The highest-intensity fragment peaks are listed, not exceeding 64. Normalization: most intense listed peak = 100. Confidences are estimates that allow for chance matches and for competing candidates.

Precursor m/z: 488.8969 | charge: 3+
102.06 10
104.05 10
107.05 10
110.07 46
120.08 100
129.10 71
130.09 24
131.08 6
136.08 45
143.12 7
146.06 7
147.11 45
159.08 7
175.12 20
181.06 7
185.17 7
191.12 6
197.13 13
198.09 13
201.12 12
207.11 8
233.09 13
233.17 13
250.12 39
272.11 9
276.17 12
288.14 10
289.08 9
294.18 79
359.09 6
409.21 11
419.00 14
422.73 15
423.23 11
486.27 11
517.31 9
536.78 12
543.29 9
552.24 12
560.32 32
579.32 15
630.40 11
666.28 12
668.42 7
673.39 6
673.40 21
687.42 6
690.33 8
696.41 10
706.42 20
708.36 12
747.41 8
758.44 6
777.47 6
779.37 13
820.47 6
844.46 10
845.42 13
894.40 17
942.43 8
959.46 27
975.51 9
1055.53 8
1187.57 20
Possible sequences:
1. NYDLNHEGIDFK	very high
Modifications: none | Formula: C65H93N17O22 | Theoretical neutral mass: 1463.6681 Da | Cleavages seen: 9 of 11 | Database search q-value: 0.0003 | Protein match: Cytosine-specific methyltransferase (HWQ14_02120, A0A7H8UAQ8) | Protein positions: 42-53 | Precursor neutral mass: 1463.669 Da
Labelled peaks:
102.06: imm. E
110.07: imm. H
120.08: imm. F
129.10: y(1)-H2O
130.09: y(1)-NH3
136.08: imm. Y
147.11: y(1)
250.12: a(2)
276.17: y(2)-H2O
294.18: y(2)
409.21: y(3)
536.78: y(9)++
579.32: y(5)
708.36: y(6)
845.42: y(7)
942.43: y(8)-NH3
959.46: y(8)
1187.57: y(10)

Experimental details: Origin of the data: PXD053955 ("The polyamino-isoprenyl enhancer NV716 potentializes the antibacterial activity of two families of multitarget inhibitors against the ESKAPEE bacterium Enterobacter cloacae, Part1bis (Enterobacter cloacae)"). Organism(s): Enterobacter cloacae. The study tests whether the membrane-permeabilizing enhancer NV716 lets oxadiazolone (OX) and cyclipostin/cyclophostin (CyC) inhibitors act on Enterobacter cloacae. It identifies their protein targets by click-chemistry activity-based protein profiling. Cultures were treated with alkyne probes iBPyneOX or CyC32yne plus NV716, or DMSO plus NV716 as the control. Biotin-clicked proteins were enriched on streptavidin and compared by label-free quantification. Sample conditions: strain: ATCC 23355; material: cell lysate; extract: streptavidin enrichment of click-labelled proteins. The proteins had been digested by trypsin. The experiment used Q Exactive Plus as its mass spectrometer. These are deconvoluted peaks, so an ion of higher charge, the precursor included, can appear at its 1+ m/z.